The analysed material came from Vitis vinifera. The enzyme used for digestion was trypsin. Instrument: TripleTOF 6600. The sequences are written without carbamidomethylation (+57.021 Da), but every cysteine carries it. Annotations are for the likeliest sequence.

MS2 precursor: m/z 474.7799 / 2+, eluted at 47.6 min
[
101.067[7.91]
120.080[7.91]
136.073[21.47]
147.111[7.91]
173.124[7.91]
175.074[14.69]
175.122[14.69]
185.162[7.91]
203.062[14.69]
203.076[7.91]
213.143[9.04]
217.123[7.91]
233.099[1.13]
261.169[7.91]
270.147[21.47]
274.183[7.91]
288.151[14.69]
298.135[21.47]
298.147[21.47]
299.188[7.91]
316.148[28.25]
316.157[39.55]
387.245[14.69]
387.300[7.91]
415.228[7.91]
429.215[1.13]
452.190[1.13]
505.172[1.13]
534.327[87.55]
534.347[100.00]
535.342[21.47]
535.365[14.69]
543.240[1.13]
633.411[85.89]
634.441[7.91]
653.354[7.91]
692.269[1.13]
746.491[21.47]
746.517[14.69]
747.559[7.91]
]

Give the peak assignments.
175.122 y1 +R; 274.183 y2 +V; 534.347 y4 +FL; 633.411 y5 +V; 746.491 y6 +L; 203.062 b2 +DS; 316.148 b3 +L; 415.228 b4 +V; 298.135 b3-H2O; 175.074 a2; 288.151 a3; 120.080 imm. F; 535.342 y4 M+1

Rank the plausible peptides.
DSLVFLVR, probability 0.99